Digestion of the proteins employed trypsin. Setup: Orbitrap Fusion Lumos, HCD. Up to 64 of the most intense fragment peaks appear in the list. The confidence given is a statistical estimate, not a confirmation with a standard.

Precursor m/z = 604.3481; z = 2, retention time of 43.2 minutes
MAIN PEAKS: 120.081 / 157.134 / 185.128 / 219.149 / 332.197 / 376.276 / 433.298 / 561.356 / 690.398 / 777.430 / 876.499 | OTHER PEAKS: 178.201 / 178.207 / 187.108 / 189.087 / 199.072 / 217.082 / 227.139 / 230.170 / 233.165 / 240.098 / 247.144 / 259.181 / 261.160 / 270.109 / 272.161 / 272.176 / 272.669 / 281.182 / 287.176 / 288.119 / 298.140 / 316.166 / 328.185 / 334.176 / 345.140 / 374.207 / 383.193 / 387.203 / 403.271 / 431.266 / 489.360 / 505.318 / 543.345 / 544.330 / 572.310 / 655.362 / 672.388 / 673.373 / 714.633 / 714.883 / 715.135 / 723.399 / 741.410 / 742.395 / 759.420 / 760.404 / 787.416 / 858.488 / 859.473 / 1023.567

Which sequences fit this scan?
* ALFVSEQGK[+229.1629] (99%)

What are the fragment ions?
  376.28 y1 +K[+229.1629]
  433.30 y2 +G
  561.36 y3 +Q
  690.40 y4 +E
  777.43 y5 +S
  876.50 y6 +V
  1023.57 y7 +F
  185.13 b2 +AL
  332.20 b3 +F
  431.27 b4 +V
  543.35 y3-H2O
  544.33 y3-NH3
  672.39 y4-H2O
  673.37 y4-NH3
  759.42 y5-H2O
  760.40 y5-NH3
  858.49 y6-H2O
  859.47 y6-NH3
  157.13 a2
  403.27 a4
  187.11 int(VS)
  189.09 int(SE-CO)
  199.07 int(SE-H2O)
  217.08 int(SE)
  219.15 int(FV-CO)
  233.17 int(LF-CO)
  247.14 int(FV)
  261.16 int(LF)
  316.17 int(FVS-H2O)
  334.18 int(FVS)
  345.14 int(SEQ)
  120.08 imm(F)
  230.17 intact tag

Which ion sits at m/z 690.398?
m/z: 690.398 | Ion: y4 | Description: the last 4 residues (EQGK), charge 1+

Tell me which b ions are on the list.
b2, b3 and b4.